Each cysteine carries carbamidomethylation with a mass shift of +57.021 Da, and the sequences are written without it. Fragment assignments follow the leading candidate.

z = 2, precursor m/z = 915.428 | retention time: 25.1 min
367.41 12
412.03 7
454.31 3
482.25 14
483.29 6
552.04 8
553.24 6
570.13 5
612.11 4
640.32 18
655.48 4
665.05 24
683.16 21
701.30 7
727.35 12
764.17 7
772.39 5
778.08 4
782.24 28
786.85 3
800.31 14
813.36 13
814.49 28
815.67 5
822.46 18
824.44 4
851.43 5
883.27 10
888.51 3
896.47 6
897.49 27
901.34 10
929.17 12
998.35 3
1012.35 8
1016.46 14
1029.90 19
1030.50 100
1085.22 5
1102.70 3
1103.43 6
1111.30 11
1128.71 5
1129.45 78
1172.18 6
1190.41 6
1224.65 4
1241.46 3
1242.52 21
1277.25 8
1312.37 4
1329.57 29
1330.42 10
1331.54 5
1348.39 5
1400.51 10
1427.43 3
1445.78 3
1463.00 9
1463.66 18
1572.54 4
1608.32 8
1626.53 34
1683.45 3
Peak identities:
367.41  y3
412.03  b5-18
482.25  y4
570.13  b7-18
640.32  y6
683.16  b8-18
701.30  b8
727.35  y7
772.39  a9
782.24  b9-18
786.85  y16(2+)
800.31  b9
813.36  y17-18(2+)
814.49  y8
815.67  y8 isotope
822.46  y17(2+)
883.27  b10-18
901.34  b10
929.17  y9
998.35  b11-18
1012.35  y10-18
1016.46  b11
1030.50  y10
1103.43  b12
1129.45  y11
1190.41  b13
1224.65  y12-18
1242.52  y12
1329.57  y13
1330.42  y13 isotope
1400.51  y14
1445.78  b16-18
1463.66  b16
1572.54  y16
1626.53  b17
Best match: SVAGDASLVTDSSSADYGK [99%]
Modified residues: none
Formula: C75H120N20O33
Theoretical neutral mass: 1828.8327 Da
Backbone bonds with an ion: 14 of 18
Measured neutral mass: 1828.841 Da
Stretches of unproven order: S1-V2, G4-D5, S14-A15, G18-K19

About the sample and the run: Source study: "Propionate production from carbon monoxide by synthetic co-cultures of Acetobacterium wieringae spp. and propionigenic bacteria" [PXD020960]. Organisms in this study: Acetobacterium wieringae and Anaerotignum neopropionicum DSM 3847. Experimental condition: strain: Acetobacterium wieringae strain JM + Anaerotignum neopropionicum DSM 3847; material: cell pellet; treatment: carbon monoxide with 20 mM acetate; medium: basal medium with 1 mM formate, 0.1 g/L yeast extract, 20 mM acetate, CO/N2/CO2 (50:30:20) headspace; time: day 15; extract: SDS lysate, in-gel trypsin digest; fraction: gel slice 3. Proteins were cut into peptides with trypsin. MS instrument: LTQ Orbitrap | fragmentation: CID. Low-resolution MS/MS; allow 0.5 m/z on fragment masses.